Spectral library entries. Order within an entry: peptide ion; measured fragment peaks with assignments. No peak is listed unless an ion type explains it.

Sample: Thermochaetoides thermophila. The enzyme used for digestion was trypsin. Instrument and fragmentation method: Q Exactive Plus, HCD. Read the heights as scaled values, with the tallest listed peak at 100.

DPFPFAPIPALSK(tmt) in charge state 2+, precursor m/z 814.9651
pic 120.081 / 22 [immonium F]
pic 141.102 / 1 [int AP-CO]
pic 169.097 / 5 [int AP]
pic 183.149 / 5 [int PI-CO]
pic 185.092 / 6 [a2]
pic 211.144 / 3 [int PI]
pic 213.087 / 13 [b2]
pic 217.133 / 15 [int PF-CO]
pic 230.170 / 10 [cleaved tag]
pic 245.128 / 21 [int PF]
pic 282.180 / 4 [int API]
pic 316.165 / 22 [int PFA]
pic 342.144 / 7 [b3-H2O]
pic 360.154 / 11 [b3]
pic 376.275 / 14 [y1]
pic 379.232 / 1 [int APIP]
pic 392.196 / 2 [int FPF]
pic 413.217 / 6 [int PFAP]
pic 457.207 / 5 [b4]
pic 463.233 / 3 [int FPFA]
pic 463.307 / 15 [y2]
pic 477.812 / 1 [y7++]
pic 526.302 / 5 [int PFAPI]
pic 560.287 / 2 [int PFPFA]
pic 576.391 / 10 [y3]
pic 635.395 / 2 [y10++]
pic 647.321 / 2 [a6]
pic 647.428 / 5 [y4]
pic 675.312 / 6 [b6]
pic 726.471 / 1 [y5-H2O]
pic 744.481 / 100 [y5]
pic 857.565 / 5 [y6]
pic 954.617 / 59 [y7]
pic 1025.655 / 10 [y8]
pic 1172.723 / 4 [y9]
pic 1269.777 / 7 [y10]
Match probability: 99%

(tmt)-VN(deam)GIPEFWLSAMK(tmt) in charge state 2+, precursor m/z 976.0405
pic 120.080 / 2 [immonium F]
pic 159.091 / 3 [immonium W]
pic 227.102 / 2 [int PE]
pic 230.169 / 30 [cleaved tag]
pic 301.243 / 12 [a1]
pic 329.237 / 19 [b1]
pic 374.170 / 4 [int PEF]
pic 376.274 / 15 [y1]
pic 444.264 / 100 [b2]
pic 501.285 / 16 [b3]
pic 507.315 / 11 [y2]
pic 560.250 / 2 [int PEFW]
pic 578.351 / 10 [y3]
pic 586.375 / 19 [a4]
pic 614.370 / 24 [b4]
pic 665.384 / 22 [y4]
pic 669.357 / 1 [y9++]
pic 673.334 / 2 [int PEFWL]
pic 711.427 / 1 [b5]
pic 760.365 / 1 [int PEFWLS]
pic 778.468 / 12 [y5]
pic 840.466 / 6 [b6]
pic 959.536 / 1 [a7]
pic 964.549 / 11 [y6]
pic 967.033 / 4 [parent-H2O++]
pic 987.532 / 9 [b7]
pic 1111.611 / 8 [y7]
pic 1145.617 / 2 [a8]
pic 1173.613 / 6 [b8]
pic 1240.659 / 2 [y8]
pic 1286.692 / 5 [b9]
pic 1319.690 / 1 [y9-H2O]
pic 1337.709 / 34 [y9]
pic 1373.725 / 2 [b10]
pic 1444.770 / 2 [b11]
pic 1450.788 / 1 [y10]
pic 1489.805 / 2 [y11-H2O]
pic 1507.815 / 27 [y11]
pic 1575.803 / 2 [b12]
pic 1622.840 / 6 [y12]
Match probability: 99%